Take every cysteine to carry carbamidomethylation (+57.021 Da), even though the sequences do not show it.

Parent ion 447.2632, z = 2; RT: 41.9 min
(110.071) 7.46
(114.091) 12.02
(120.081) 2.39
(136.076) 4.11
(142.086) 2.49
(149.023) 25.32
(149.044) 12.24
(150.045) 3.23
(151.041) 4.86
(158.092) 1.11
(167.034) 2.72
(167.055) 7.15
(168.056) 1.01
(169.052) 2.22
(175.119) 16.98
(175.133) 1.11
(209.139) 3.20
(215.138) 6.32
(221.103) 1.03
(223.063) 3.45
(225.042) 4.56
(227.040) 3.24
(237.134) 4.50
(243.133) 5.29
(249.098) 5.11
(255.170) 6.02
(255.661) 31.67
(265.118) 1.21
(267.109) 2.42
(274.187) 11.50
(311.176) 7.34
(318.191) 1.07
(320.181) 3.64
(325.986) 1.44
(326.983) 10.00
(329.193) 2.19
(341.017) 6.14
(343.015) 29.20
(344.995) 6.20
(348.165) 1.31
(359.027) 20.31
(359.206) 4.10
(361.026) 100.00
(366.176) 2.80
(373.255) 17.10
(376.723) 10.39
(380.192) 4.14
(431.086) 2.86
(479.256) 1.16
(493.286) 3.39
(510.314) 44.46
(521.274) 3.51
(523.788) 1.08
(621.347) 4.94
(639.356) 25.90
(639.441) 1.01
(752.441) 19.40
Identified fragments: 175.119 is y1; 274.187 is y2; 373.255 is y3; 510.314 is y4; 255.661 is y4^2; 639.356 is y5; 320.181 is y5^2; 752.441 is y6; 376.723 is y6^2; 142.086 is b1; 255.170 is b2; 521.274 is b4; 158.092 is y1-NH3; 493.286 is y4-NH3; 621.347 is y5-H2O; 311.176 is y5-H2O^2; 114.091 is a1; 209.139 is HV-CO internal; 215.138 is LE-CO internal; 237.134 is HV internal; 243.133 is LE internal; 249.098 is EH-H2O internal; 267.109 is EH internal; 348.165 is EHV-H2O internal; 366.176 is EHV internal; 380.192 is LEH internal; 110.071 is H immonium
Suggested sequence: (+42.01)-VLEHVVR
Estimated confidence: 99%
Also possible: nothing close
Formula: C40H68N12O11 | Theoretical neutral mass: 892.5131 Da | Intensity explained: 50% | Cleavages seen: 6 of 6 | Neutral mass: 892.512 Da | Residues the ladder does not order: none

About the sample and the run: The sample is from Homo sapiens. Digestion was done with trypsin. Ions fragmented via HCD.